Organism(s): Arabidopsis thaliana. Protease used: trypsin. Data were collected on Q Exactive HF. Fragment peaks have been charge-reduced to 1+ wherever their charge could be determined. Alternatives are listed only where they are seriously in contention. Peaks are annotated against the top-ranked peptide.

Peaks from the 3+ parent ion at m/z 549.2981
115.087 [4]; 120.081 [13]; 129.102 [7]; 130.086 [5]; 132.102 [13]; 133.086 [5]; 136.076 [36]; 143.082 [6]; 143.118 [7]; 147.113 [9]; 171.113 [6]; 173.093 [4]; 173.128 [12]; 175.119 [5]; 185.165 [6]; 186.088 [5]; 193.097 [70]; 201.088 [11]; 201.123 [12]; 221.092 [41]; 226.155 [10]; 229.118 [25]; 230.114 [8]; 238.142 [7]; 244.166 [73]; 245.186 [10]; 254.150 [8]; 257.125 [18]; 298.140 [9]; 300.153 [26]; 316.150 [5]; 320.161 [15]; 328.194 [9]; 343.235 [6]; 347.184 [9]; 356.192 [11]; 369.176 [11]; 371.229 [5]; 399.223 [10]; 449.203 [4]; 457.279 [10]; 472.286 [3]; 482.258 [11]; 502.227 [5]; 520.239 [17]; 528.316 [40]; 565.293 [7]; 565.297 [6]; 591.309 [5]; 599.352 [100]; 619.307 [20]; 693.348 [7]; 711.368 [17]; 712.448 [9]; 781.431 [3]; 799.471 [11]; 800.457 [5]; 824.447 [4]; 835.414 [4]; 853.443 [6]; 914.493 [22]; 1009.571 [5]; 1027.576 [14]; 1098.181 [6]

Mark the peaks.
| m/z | ion |
|---|---|
| 147.113 | y1 |
| 244.166 | y2 |
| 343.235 | y3 |
| 457.279 | y4 |
| 528.316 | y5 |
| 599.352 | y6 |
| 799.471 | y8 |
| 914.493 | y9 |
| 1027.576 | y10 |
| 221.092 | b2 |
| 320.161 | b3 |
| 449.203 | b4 |
| 520.239 | b5 |
| 619.307 | b6 |
| 129.102 | y1-H2O |
| 130.086 | y1-NH3 |
| 226.155 | y2-H2O |
| 1009.571 | y10-H2O |
| 502.227 | b5-H2O |
| 193.097 | a2 |
| 115.087 | internal-AA-CO |
| 143.082 | internal-AA |
| 143.118 | internal-AV-CO |
| 171.113 | internal-AV |
| 173.093 | internal-EA-CO |
| 173.128 | internal-SL-CO |
| 186.088 | internal-AN |
| 201.088 | internal-EA |
| 201.123 | internal-SL |
| 229.118 | internal-VE |
| 257.125 | internal-AAN |
| 298.140 | internal-LN(+0.98)S-H2O |
| 300.153 | internal-VEA |
| 316.150 | internal-LN(+0.98)S |
| 356.192 | internal-AANV |
| 399.223 | internal-VEAV |
| 136.076 | Y immonium |

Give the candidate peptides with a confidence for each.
{"GYVEAVLN(+0.98)SLAANVPK": "98%"}

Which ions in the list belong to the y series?
y1, y2, y3, y4, y5, y6, y8, y9 and y10.

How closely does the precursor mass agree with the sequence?
Against the calculated m/z of 549.2980, the error is +0.1 ppm.